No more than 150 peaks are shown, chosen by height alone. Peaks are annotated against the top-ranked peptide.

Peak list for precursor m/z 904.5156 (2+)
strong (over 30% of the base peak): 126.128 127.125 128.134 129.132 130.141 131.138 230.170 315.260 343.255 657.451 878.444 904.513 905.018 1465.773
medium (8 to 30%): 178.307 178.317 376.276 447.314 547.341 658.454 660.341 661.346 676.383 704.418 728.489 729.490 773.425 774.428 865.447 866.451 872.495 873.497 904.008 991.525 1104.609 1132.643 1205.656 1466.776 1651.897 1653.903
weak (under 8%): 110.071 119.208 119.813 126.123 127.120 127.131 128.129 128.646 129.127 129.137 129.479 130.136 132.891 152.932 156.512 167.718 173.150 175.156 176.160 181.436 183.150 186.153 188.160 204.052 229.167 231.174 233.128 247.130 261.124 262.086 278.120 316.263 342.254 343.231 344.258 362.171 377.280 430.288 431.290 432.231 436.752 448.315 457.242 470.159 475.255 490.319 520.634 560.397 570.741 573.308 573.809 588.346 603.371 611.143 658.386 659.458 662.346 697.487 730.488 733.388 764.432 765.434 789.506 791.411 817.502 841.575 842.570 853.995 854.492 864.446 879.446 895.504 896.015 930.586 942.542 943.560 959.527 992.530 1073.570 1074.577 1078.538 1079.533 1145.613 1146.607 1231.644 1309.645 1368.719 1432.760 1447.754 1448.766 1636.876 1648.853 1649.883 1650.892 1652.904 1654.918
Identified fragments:
126.123,reporter ion
126.128,reporter ion
127.120,reporter ion
127.125,reporter ion
127.131,reporter ion
128.129,reporter ion
128.134,reporter ion
129.127,reporter ion
129.132,reporter ion
129.137,reporter ion
130.136,reporter ion
130.141,reporter ion
131.138,reporter ion
230.170,whole tag
231.174,whole tag+i
233.128,internal-PY-CO
261.124,internal-PY
315.260,a1
316.263,a1+i
343.255,b1
344.258,b1+i
362.171,internal-PYT
376.276,y1
377.280,y1+i
475.255,internal-PYTL
490.319,y2
547.341,y3
603.371,b3
676.383,y4
704.418,b4
733.388,y11²⁺
789.506,a5
791.411,y5
817.502,b5
878.444,y6
879.446,y6+i
895.504,precursor-H2O²⁺
904.513,precursor²⁺
905.018,precursor²⁺+i
930.586,b6
991.525,y7
992.530,y7+i
1104.609,y8
1132.643,b8
1205.656,y9
1368.719,y10
1432.760,b11
1447.754,y11-H2O
1448.766,y11-H2O+i
1465.773,y11
1466.776,y11+i
Best candidate: (+229.16)-LPYTLLSDEGNK(+229.16), probability 99%
PTMs: a TMT 6/10/11-plex tag on the N-terminus and a TMT 6/10/11-plex tag on K12
Elemental formula: C76[13C]8H136N16[15N]2O25
Precursor error: +1.8 ppm
Share of listed intensity explained: 65%
Bonds covered: 11 of 11
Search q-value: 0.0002
Neutral mass: 1807.017 Da
Residues the ladder does not order: none
Apparently also in the isolation window: (+229.16)-SDLDIVSNASC(+57.02)TTNC(+57.02)LAPLAK(+229.16) (3+), giving b2 432.231, y2 447.314, y3 560.397, y4 657.451, b4 660.341, y5 728.489, b5 773.425, y6 841.575, b6 872.495, b7 959.527, b8 1073.570, b10 1231.644

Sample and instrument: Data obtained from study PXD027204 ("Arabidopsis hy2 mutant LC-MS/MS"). The sample analysed here came from Arabidopsis thaliana. The sample: strain: Col-4; material: seedlings; genotype: wild type; medium: half-strength Murashige and Skoog, 1% sucrose, agar; fraction: 5. Protease: trypsin. For these measurements the instrument was Orbitrap Fusion Lumos and fragmentation was done by HCD.